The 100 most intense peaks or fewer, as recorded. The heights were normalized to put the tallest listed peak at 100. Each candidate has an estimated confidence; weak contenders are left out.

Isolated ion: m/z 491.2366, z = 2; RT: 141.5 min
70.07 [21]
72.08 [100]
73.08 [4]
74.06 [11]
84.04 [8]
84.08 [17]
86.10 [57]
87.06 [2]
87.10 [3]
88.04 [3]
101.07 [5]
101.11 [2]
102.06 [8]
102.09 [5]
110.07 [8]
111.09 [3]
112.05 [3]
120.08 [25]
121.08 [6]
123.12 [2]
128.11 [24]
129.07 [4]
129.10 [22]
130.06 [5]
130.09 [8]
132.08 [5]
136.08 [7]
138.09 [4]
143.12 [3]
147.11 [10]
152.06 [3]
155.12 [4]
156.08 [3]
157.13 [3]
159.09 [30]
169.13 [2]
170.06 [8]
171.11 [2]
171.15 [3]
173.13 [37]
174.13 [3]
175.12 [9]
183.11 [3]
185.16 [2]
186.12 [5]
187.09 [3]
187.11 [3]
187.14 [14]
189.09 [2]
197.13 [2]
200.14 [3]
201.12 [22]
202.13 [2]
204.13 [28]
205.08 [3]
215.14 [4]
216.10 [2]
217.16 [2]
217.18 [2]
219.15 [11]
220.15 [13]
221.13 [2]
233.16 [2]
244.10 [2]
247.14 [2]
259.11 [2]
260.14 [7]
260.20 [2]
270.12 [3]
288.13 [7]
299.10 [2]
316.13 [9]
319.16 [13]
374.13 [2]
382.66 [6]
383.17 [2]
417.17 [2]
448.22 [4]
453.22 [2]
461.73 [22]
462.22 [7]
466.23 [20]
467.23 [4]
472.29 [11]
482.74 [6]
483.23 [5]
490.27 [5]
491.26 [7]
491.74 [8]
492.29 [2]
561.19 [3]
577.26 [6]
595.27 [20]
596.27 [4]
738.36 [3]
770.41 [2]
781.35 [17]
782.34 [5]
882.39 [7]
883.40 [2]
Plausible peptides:
1. VTWEFDGK (prob. 0.99)
Modifications: none
Elemental formula: C46H64N10O14
Calculated monoisotopic mass: 980.4603 Da
Share of listed intensity explained: 57%
Bond coverage: 7 of 7
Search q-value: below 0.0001
Order not shown by the fragments: none
Matched peaks: V immonium at 72.08, V immonium isotope at 73.08, T immonium at 74.06, E-H2O immonium at 84.04, K-NH3 immonium at 84.08, D immonium at 88.04, K immonium at 101.11, E immonium at 102.06, F immonium at 120.08, F immonium isotope at 121.08, y1-H2O at 129.10, y1-NH3 at 130.09, y1 at 147.11, W immonium at 159.09, a2 at 173.13, a2 isotope at 174.13, b2-H2O at 183.11, y2-H2O at 186.12, y2-NH3 at 187.11, b2 at 201.12, b2 isotope at 202.13, y2 at 204.13, int TW-CO at 260.14, int TW-H2O at 270.12, int TW at 288.13, int WE at 316.13, y3 at 319.16, y6-NH3++ at 382.66, y6-NH3++ isotope at 383.17, int TWE at 417.17, y4-H2O at 448.22, y4 at 466.23, y4 isotope at 467.23, y5-H2O at 577.26, y5 at 595.27, y5 isotope at 596.27, y6 at 781.35, y7 at 882.39, y7 isotope at 883.40

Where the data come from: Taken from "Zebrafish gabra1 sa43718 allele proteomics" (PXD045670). Species of origin: Danio rerio. The sample: material: whole brain homogenate. The digest was prepared with trypsin. The mass spectrometer used for acquisition was Q Exactive.